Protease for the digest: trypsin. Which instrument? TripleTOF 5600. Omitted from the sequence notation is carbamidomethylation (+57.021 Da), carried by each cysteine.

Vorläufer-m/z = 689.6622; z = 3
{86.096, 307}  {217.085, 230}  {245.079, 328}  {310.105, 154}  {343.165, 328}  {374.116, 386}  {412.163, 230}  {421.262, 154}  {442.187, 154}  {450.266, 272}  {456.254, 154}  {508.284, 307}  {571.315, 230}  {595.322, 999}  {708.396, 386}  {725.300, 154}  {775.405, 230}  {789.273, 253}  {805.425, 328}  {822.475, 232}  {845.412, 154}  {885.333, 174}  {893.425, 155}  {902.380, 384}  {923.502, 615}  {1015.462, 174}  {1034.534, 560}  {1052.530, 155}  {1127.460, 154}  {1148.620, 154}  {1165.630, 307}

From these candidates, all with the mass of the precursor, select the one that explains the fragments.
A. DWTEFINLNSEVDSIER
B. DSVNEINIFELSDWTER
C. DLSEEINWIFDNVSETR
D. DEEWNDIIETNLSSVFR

D (DEEWNDIIETNLSSVFR). Series b and y, matched ions: 0 for A, 0 for B, 0 for C and 10 for D.

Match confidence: confident, 99%
Annotation: y3 at 421.26, y4 at 508.28, y5 at 595.32, y6 at 708.40, y8 at 923.50, y9 at 1052.53, y10 at 1165.63, b2 at 245.08, b3 at 374.12, b6 at 789.27, y7-NH3 at 805.43, y9-H2O at 1034.53, b7-NH3 at 885.33, b9-NH3 at 1127.46, a2 at 217.09, internal-NDI at 343.17, immonium L/I at 86.10